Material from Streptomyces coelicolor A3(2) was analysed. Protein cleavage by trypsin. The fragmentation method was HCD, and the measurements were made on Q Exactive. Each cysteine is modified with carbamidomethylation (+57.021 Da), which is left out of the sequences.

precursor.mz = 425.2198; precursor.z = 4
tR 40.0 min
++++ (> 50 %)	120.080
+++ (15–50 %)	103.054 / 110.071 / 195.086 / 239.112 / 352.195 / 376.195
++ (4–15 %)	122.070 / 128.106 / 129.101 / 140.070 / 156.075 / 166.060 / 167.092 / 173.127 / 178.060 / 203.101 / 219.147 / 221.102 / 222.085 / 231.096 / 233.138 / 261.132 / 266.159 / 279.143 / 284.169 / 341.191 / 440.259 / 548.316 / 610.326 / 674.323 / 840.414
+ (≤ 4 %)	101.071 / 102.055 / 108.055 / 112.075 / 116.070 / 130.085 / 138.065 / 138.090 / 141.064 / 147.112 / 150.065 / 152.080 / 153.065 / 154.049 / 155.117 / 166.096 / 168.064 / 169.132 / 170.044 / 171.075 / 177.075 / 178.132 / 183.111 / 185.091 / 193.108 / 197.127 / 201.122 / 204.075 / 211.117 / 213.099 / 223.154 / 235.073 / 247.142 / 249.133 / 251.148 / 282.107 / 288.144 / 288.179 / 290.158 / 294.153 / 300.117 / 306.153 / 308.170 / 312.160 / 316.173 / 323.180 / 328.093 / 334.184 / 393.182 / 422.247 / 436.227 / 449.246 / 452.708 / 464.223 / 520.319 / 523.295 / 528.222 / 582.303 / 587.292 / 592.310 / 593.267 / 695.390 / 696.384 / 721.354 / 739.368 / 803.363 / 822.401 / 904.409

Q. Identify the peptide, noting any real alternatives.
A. THIPVFVTESM[Oxidation]VGHK, probability 99%

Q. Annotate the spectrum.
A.
| m/z | ion |
|---|---|
| 120.080 | immonium F |
| 239.112 | b2 |
| 110.071 | immonium H |
| 352.195 | b3 |
| 195.086 | int(GH) |
| 203.101 | int(TE-CO) |
| 219.147 | int(VF-CO) |
| 167.092 | int(GH-CO) |
| 610.326 | y6-CH4SO |
| 341.191 | y3 |
| 674.323 | y6 |
| 284.169 | y2 |
| 231.096 | int(TE) |
| 129.101 | y1-H2O |
| 548.316 | b5 |
| 840.414 | y8-CH4SO |
| 266.159 | y2-H2O |
| 440.259 | y4 |
| 221.102 | b2-H2O |
| 173.127 | int(VT-CO) |
| 147.112 | y1 |
| 334.184 | b3-H2O |
| 102.055 | immonium E |
| 130.085 | y1-NH3 |
| 739.368 | y7-CH4SO |
| 183.111 | int(VT-H2O) |
| 169.132 | int(PV-CO) |
| 904.409 | y8 |
| 294.153 | y5(2+) |
| 201.122 | int(VT) |
| 251.148 | int(HI) |
| 323.180 | y3-H2O |
| 197.127 | int(PV) |
| 523.295 | y5-CH4SO |
| 803.363 | y7 |
| 449.246 | b4 |
| 211.117 | a2 |
| 247.142 | int(VF) |
| 223.154 | int(HI-CO) |
| 452.708 | y8(2+) |
| 235.073 | int(SM[Oxidation]) |
| 422.247 | y4-H2O |
| 520.319 | a5 |
| 587.292 | y5 |
| 393.182 | y7-H2O(2+) |

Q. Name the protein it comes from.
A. Small ribosomal subunit protein uS19 (rpsS, Q9L0D6), residues 56 to 70.